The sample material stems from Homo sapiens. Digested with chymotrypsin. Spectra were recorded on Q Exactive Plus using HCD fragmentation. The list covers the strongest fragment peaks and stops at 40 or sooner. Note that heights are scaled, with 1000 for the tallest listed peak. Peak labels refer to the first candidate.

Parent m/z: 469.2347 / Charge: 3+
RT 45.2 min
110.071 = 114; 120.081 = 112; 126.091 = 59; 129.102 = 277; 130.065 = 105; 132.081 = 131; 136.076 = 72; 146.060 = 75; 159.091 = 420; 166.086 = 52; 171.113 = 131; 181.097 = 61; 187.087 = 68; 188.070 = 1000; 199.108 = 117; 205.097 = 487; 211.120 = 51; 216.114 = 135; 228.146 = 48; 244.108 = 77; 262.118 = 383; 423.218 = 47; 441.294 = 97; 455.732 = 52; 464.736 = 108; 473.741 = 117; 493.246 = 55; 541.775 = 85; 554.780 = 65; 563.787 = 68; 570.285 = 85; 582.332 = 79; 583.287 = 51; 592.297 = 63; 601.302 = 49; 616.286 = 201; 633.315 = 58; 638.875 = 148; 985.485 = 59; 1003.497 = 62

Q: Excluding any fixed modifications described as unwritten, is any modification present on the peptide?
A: Yes, as follows: carbamidomethylation on C4.

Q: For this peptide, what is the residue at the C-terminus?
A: Tryptophan, symbol W.

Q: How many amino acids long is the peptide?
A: 12 amino acid residues.

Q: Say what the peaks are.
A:
* 159.091 = imm. W
* 187.087 = y1-H2O
* 205.097 = y1
* 211.120 = b2-NH3
* 228.146 = b2
* 244.108 = y2-H2O
* 262.118 = y2
* 423.218 = b7^2+
* 464.736 = b8-H2O^2+
* 473.741 = b8^2+
* 563.787 = b10-H2O^2+
* 592.297 = b11-H2O^2+
* 601.302 = b11^2+
* 616.286 = b5

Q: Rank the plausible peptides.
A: ARLC[Carbamidomethyl]DKTTPTGW (99%)

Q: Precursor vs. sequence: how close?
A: With a calculated m/z of 469.2346, the error comes to +0.2 ppm.

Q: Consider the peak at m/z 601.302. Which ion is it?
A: You are looking at b11^2+ at m/z 601.302, which corresponds to the first 11 residues (ARLCDKTTPTG), charge 2+.